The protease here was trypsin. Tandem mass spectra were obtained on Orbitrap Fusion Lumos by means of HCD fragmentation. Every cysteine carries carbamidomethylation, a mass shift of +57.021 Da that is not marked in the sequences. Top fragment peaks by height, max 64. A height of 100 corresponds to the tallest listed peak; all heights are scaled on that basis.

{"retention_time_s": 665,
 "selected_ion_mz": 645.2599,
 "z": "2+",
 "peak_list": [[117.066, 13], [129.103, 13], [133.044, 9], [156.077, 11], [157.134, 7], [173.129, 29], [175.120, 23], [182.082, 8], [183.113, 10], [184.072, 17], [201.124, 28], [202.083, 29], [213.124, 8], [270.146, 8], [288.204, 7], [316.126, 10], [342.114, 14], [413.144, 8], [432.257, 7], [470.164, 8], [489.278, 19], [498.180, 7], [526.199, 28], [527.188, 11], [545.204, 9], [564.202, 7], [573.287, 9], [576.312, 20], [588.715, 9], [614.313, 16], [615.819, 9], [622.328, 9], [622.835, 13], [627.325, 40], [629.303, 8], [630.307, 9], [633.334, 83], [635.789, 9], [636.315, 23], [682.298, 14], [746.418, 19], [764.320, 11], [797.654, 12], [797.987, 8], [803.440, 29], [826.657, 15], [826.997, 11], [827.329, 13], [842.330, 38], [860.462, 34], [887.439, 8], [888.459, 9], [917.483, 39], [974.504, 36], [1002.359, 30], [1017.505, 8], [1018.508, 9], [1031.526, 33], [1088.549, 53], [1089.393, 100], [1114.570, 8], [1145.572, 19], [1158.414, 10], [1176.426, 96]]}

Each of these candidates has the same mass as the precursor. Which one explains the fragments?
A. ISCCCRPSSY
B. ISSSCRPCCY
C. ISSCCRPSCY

The answer is C. Count of matched b and y ions: 6 for A, 8 for B and 12 for C.

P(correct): 0.99
Fragment assignments: y1 +Y 182.082 | y2 +C 342.114 | y4 +PS 526.199 | y5 +R 682.298 | y6 +C 842.330 | y7 +C 1002.359 | y8 +S 1089.393 | y8++ 545.204 | y9 +S 1176.426 | y9++ 588.715 | b2 +IS 201.124 | b6 764.320 | y9-H2O 1158.414 | b2-H2O 183.113 | b3-H2O 270.146 | a2 173.129 | int(SCCR) 564.202 | imm(C(cam)) 133.044